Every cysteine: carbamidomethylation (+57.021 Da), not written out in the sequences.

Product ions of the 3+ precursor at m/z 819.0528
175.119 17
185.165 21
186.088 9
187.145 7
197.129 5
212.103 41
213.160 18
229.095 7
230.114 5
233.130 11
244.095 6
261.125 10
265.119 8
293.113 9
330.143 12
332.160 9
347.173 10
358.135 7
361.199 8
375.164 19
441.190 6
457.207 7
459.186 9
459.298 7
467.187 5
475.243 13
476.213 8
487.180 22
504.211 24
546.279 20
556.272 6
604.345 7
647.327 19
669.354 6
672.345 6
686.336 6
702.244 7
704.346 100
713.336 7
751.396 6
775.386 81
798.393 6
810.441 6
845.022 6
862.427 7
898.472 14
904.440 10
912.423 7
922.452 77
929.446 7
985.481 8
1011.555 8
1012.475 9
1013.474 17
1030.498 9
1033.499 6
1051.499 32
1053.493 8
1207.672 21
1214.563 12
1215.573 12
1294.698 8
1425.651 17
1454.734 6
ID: IVVNNEEMTPNYEFAGTANWR
Probability: 99%
Modifications: none | Chemical formula: C108H159N29O35S | Matched intensity: 77% | Bond coverage: 15 of 20 | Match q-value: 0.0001 | Observed mass: 2454.137 Da | Residues the ladder does not order: I1-V2, V3-E6, P10-N11
Fragment matches:
mz,ion
704.35,y6
775.39,y7
922.45,y8
212.10,int(PN)
1051.50,y9
504.21,int(PNYE)
487.18,int(NNEE)
185.17,a2
546.28,y4
647.33,y5
375.16,int(PNY)
213.16,b2
1013.47,b9-NH3
1425.65,y12
175.12,y1
475.24,y3
1215.57,y10+i
1214.56,y10
904.44,y8-H2O
1012.48,b9-H2O
186.09,int(AN)
1030.50,b9
293.11,int(YE)
361.20,y2
476.21,int(TPNY)
265.12,int(YE-CO)
713.34,y12^2
457.21,int(VNNE)
358.14,int(NNE)
912.42,b8-NH3
929.45,b8
229.10,int(NN)
686.34,y6-H2O
1033.50,y9-H2O
798.39,b7
669.35,b6
244.10,int(NE)
230.11,int(AGT)

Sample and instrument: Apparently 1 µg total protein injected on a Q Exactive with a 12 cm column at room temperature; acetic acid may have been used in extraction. The proteins were cleaved with trypsin. Ion dissociation was performed by HCD.